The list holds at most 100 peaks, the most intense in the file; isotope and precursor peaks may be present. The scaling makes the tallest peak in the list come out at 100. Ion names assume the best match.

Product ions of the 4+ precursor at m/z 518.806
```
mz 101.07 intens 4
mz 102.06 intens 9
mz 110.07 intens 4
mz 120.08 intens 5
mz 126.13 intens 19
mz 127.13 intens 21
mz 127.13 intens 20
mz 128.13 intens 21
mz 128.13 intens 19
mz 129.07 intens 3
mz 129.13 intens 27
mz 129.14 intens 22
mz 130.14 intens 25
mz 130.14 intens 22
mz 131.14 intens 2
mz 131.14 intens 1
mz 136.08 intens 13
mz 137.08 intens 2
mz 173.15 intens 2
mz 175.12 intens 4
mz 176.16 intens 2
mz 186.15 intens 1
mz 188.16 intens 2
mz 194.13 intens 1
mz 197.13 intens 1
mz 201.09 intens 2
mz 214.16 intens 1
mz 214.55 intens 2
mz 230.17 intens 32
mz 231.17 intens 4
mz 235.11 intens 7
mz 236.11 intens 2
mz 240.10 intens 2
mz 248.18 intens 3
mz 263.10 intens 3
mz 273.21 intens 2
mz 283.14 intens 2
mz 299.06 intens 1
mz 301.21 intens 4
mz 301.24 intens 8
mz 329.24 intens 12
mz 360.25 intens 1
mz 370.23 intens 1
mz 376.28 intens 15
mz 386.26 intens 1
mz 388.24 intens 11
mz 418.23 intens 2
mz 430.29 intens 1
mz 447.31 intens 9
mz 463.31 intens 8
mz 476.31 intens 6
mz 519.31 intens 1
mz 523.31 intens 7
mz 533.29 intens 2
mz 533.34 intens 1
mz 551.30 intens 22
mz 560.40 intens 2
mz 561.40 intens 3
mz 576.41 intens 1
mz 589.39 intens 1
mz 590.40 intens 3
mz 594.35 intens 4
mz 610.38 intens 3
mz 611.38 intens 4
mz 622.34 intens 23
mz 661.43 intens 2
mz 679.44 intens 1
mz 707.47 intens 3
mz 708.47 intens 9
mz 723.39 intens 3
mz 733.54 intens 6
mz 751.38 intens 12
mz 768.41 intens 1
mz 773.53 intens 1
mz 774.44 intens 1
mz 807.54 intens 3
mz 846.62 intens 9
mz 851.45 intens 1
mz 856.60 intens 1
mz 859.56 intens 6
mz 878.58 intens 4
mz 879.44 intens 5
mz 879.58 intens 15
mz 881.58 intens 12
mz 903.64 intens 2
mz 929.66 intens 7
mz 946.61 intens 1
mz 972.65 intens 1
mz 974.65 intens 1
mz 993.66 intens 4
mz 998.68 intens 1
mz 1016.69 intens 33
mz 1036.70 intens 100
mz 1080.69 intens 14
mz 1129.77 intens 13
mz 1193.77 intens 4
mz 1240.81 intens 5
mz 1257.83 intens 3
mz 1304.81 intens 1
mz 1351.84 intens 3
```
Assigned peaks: y1 (376.28); y2 (733.54); y3 (846.62); y4 (993.66); y5 (1080.69); y6 (1193.77); b1 (301.21); b2 (388.24); b3 (551.30); b4 (622.34); b5 (751.38); b6 (879.44); y4-CH4SO (929.66); y5-CH4SO (1016.69); y6-CH4SO (1129.77); y7-CH4SO (1257.83); y7-NH3 (1304.81); b2-H2O (370.23); b3-H2O (533.29); a1 (273.21); a2 (360.25); a3 (523.31); a4 (594.35); a5 (723.39); a6 (851.45); Q immonium (101.07); E immonium (102.06); Y immonium (136.08); intact tag (230.17); reporter ion (126.13); reporter ion (127.13); reporter ion (127.13); reporter ion (128.13); reporter ion (128.13); reporter ion (129.13); reporter ion (129.14); reporter ion (130.14); reporter ion (130.14); reporter ion (131.14); reporter ion (131.14); Y immonium isotope (137.08); intact tag isotope (231.17)
Sequence: (+229.16)-ASYAEQLSM(+15.99)LK(+229.16)K(+229.16)
P(correct): 99%
Elemental formula: C84[13C]12H161N18[15N]3O26S | Protein match: Nuclear mitotic apparatus protein 1 (NUMA1, Q14980) | Location: 1431-1442 | Species: Homo sapiens | Observed mass: 2071.195 Da | Order not shown by the fragments: none

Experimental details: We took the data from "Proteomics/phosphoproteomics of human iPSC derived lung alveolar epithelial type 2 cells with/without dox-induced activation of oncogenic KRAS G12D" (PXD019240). Species: Homo sapiens. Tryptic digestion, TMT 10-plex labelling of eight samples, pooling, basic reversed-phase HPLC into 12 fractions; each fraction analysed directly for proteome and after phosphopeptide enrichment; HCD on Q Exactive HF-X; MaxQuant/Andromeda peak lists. Sample details: strain: iPSC line with NKX2-1 GFP and SFTPC tdTomato reporters; material: iPSC-derived alveolar epithelial type 2 cells; genotype: doxycycline-inducible KRAS G12D in AAVS1; extract: whole proteome; tmt mix: doxycycline vs vehicle. Peptides were produced with trypsin as the protease. The measurements were made on Q Exactive HF-X. Fragments with a clear isotope pattern were recalculated as singly charged ions.